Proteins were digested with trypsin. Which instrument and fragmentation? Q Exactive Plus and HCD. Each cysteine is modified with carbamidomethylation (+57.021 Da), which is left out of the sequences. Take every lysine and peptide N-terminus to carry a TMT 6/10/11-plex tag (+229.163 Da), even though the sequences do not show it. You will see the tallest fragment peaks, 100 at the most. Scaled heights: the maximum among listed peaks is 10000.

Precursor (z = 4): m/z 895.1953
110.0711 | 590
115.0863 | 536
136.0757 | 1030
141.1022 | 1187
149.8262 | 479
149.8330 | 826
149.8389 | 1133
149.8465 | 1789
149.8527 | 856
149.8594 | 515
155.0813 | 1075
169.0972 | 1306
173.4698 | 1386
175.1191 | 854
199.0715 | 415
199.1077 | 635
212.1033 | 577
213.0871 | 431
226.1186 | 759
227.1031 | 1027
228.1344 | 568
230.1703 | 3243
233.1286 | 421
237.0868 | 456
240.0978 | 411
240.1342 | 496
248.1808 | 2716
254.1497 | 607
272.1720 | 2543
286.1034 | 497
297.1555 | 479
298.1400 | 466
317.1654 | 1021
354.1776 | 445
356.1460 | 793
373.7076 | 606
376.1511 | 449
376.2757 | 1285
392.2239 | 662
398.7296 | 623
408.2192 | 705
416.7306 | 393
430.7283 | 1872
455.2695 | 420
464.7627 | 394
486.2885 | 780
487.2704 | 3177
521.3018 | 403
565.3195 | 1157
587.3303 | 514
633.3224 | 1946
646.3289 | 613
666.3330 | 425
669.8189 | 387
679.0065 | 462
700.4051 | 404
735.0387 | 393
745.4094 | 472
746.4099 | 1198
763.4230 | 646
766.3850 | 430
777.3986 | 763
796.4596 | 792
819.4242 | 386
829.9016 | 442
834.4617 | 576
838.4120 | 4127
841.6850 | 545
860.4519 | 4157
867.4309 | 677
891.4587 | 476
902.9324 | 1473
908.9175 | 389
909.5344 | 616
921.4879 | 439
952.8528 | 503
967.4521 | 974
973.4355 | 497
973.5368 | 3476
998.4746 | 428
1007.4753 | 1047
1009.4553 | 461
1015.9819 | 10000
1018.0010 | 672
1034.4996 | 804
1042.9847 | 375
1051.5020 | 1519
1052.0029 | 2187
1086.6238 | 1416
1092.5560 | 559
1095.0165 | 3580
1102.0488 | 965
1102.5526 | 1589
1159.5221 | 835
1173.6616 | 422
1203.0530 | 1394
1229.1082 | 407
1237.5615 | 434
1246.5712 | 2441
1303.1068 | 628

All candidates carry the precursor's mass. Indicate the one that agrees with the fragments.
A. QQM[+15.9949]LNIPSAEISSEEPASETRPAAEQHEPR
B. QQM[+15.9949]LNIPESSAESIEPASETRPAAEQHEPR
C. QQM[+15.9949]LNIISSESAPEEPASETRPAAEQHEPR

C. Matched b and y ions: 14 for A, 13 for B and 21 for C.

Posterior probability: 99%
Peak identities:
m/z 110.0711: Imm-H
m/z 141.1022: internal AP-28
m/z 169.0972: internal AP
m/z 175.1191: y1
m/z 199.1077: internal PE-28
m/z 227.1031: internal PE
m/z 228.1344: internal LN
m/z 230.1703: cleaved tag
m/z 240.1342: internal PAA
m/z 272.1720: y2
m/z 298.1400: internal APE
m/z 356.1460: internal PEE
m/z 486.2885: b2
m/z 633.3224: b3
m/z 646.3289: y11^2+
m/z 666.3330: y5
m/z 746.4099: b4
m/z 829.9016: y15-17^2+
m/z 838.4120: y15^2+
m/z 860.4519: b5
m/z 902.9324: y16^2+
m/z 909.5344: b6-64
m/z 967.4521: y17^2+
m/z 973.5368: b6
m/z 1007.4753: y18-17^2+
m/z 1015.9819: y18^2+
m/z 1034.4996: y9
m/z 1042.9847: y19-17^2+
m/z 1051.5020: y19^2+
m/z 1052.0029: y19^2+ 13C
m/z 1086.6238: b7
m/z 1095.0165: y20^2+
m/z 1173.6616: b8
m/z 1203.0530: y22^2+
m/z 1237.5615: y23-18^2+
m/z 1246.5712: y23^2+
m/z 1303.1068: y24^2+